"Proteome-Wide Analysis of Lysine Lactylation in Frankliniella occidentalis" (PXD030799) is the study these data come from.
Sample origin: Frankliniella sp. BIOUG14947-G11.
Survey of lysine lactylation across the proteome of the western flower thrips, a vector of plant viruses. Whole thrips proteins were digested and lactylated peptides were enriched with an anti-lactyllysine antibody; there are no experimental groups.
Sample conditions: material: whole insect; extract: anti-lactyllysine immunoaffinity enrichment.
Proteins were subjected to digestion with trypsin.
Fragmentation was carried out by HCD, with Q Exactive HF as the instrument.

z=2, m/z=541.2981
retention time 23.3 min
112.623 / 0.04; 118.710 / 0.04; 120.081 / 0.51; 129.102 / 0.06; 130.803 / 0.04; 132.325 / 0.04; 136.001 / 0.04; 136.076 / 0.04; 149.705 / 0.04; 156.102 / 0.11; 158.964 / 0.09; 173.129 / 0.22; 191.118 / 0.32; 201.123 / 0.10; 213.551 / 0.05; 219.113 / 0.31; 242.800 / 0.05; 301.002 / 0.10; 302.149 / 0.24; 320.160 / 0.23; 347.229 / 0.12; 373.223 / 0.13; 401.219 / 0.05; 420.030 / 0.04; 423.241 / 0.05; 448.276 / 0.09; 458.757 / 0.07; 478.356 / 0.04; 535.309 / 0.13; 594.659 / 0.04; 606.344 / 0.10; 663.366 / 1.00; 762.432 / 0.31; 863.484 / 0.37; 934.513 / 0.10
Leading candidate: FATVGASTK[Lactyl]K (90%)
Mods: lactylation on K9; Calculated monoisotopic mass: 1080.5815 Da; Precursor error: +0.1 ppm; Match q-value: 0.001; Precursor neutral mass: 1080.582 Da; Specificity: one end was not made by the enzyme
Ion assignments: 120.081 = imm F | 129.102 = y1-H2O | 173.129 = TV-CO internal | 191.118 = a2 | 201.123 = TV internal | 219.113 = b2 | 302.149 = b3-H2O | 320.160 = b3 | 347.229 = y2 | 401.219 = b4-H2O | 423.241 = y8-H2O++ | 448.276 = y3 | 458.757 = y9-H2O++ | 535.309 = y4 | 606.344 = y5 | 663.366 = y6 | 762.432 = y7 | 863.484 = y8 | 934.513 = y9